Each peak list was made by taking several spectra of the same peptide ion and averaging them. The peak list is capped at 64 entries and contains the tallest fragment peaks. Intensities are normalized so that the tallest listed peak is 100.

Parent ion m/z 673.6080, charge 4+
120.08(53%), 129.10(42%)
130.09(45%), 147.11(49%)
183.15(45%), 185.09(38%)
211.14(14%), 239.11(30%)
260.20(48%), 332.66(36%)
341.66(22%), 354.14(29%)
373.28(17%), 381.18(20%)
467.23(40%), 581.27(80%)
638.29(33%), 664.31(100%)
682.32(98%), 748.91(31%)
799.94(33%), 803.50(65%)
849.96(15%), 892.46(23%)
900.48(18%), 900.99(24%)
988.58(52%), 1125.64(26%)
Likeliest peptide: HTDINTPLTTTSGNLHGQPVSFLLK (very strong, 99%)
PTMs: none
Source protein: Arginase-1 (ARG1, P05089)
Organism: Homo sapiens
Order not fixed by the main ion series: H1-T2, P7-L8, S12-L15, G17-Q18, P19-F22
Annotation: 147.11 -> y1, 260.20 -> y2, 373.28 -> y3, 803.50 -> y7, 988.58 -> y9, 1125.64 -> y10, 748.91 -> y14++, 849.96 -> y16++, 900.48 -> y17++, 239.11 -> b2, 354.14 -> b3, 467.23 -> b4, 581.27 -> b5, 682.32 -> b6, 341.66 -> b6++, 892.46 -> b8, 129.10 -> y1-H2O, 130.09 -> y1-NH3, 664.31 -> b6-H2O, 332.66 -> b6-H2O++, 381.18 -> b7-H2O++, 183.15 -> int. PL-CO, 211.14 -> int. PL, 120.08 -> imm. F, 900.99 -> y17++ iso1

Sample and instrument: The sample was taken from Homo sapiens. Which fragmentation method? HCD.